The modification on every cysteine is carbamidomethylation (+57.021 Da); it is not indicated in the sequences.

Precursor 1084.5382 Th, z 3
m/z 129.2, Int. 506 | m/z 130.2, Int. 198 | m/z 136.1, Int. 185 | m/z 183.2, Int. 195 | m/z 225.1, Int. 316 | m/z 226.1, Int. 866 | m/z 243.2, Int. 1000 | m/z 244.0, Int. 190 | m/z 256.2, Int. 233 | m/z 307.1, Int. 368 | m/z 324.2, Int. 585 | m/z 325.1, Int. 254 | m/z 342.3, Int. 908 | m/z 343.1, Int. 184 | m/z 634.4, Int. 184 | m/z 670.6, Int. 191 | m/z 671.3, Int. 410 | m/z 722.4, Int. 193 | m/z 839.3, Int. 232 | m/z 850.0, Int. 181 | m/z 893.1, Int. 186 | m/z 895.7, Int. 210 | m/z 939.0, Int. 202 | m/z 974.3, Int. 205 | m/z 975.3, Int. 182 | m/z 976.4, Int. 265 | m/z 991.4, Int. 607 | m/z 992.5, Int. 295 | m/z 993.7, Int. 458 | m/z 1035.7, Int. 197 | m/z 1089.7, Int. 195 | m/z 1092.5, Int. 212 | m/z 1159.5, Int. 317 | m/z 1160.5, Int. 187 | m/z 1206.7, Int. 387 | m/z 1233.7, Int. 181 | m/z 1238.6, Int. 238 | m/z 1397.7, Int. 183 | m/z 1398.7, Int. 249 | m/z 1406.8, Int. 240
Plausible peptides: {"NKVPQISTNQSHPSAVSTANTPGPS[Phospho]PNEALK": "very likely, 90%"}
Molecular formula: C134H220N41O51P | Calculated monoisotopic mass: 3250.5619 Da | Explained intensity: 54% | Source protein: Protein STE50 (STE50, P25344) | Location: 224-254 | Taxon: Saccharomyces cerevisiae | Stretches of unproven order: N1-K2, P4-T18, A19-T21, P22-G23, P24-S25, P26-K31
Labelled peaks:
m/z 129.2, Int. 506 <y1-H2O> | m/z 130.2, Int. 198 <?> | m/z 136.1, Int. 185 <?> | m/z 183.2, Int. 195 <?> | m/z 225.1, Int. 316 <b2-H2O> | m/z 226.1, Int. 866 <b2-NH3> | m/z 243.2, Int. 1000 <b2> | m/z 244.0, Int. 190 <?> | m/z 256.2, Int. 233 <?> | m/z 307.1, Int. 368 <?> | m/z 324.2, Int. 585 <b3-H2O> | m/z 325.1, Int. 254 <?> | m/z 342.3, Int. 908 <b3> | m/z 343.1, Int. 184 <?> | m/z 634.4, Int. 184 <?> | m/z 670.6, Int. 191 <?> | m/z 671.3, Int. 410 <y6> | m/z 722.4, Int. 193 <?> | m/z 839.3, Int. 232 <?> | m/z 850.0, Int. 181 <?> | m/z 893.1, Int. 186 <?> | m/z 895.7, Int. 210 <?> | m/z 939.0, Int. 202 <b18^2> | m/z 974.3, Int. 205 <?> | m/z 975.3, Int. 182 <?> | m/z 976.4, Int. 265 <?> | m/z 991.4, Int. 607 <y10-H3PO4> | m/z 992.5, Int. 295 <?> | m/z 993.7, Int. 458 <?> | m/z 1035.7, Int. 197 <?> | m/z 1089.7, Int. 195 <y10> | m/z 1092.5, Int. 212 <y11-H3PO4 or b10-H2O> | m/z 1159.5, Int. 317 <b23^2> | m/z 1160.5, Int. 187 <?> | m/z 1206.7, Int. 387 <y12-H3PO4> | m/z 1233.7, Int. 181 <?> | m/z 1238.6, Int. 238 <?> | m/z 1397.7, Int. 183 <?> | m/z 1398.7, Int. 249 <?> | m/z 1406.8, Int. 240 <y28-H3PO4^2>

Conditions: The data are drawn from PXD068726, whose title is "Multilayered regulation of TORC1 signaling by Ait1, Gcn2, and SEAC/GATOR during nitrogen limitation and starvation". Sample origin: Saccharomyces cerevisiae. The peptides result from digestion with trypsin. Data acquired on Orbitrap Fusion Lumos. Fragment m/z values are accurate only to about 0.5.